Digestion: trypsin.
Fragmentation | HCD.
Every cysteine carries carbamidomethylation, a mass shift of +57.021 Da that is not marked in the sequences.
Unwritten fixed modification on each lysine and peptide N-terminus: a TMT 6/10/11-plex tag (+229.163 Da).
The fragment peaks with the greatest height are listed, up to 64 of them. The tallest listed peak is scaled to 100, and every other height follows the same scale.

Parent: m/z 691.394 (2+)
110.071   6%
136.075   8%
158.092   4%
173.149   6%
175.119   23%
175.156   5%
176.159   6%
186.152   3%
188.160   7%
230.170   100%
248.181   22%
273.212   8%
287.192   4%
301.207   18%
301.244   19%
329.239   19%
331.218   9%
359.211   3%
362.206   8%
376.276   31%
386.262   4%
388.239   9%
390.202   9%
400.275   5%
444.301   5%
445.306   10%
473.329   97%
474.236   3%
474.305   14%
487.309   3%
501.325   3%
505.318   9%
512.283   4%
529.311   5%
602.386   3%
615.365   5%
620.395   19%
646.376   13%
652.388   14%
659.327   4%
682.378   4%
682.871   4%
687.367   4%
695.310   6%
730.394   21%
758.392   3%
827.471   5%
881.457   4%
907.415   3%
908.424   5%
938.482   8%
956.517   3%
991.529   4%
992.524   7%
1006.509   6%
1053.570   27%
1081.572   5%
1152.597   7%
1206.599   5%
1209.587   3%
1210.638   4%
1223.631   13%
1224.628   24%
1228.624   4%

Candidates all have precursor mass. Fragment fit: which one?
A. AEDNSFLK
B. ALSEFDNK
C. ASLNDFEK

ASLNDFEK, labeled C. b and y ions with a match: 5 for A, 6 for B and 11 for C.

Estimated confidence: 0.99
Peak assignments:
tag ion	230.170
a1	273.212
b1	301.207
y1	376.276
b2	388.239
a3	473.329
y2-H2O	487.309
b3	501.325
y2	505.318
b4	615.365
y3	652.388
p-NH3^2+	682.871
b5	730.394
y5	881.457
b7	1006.509
y7	1081.572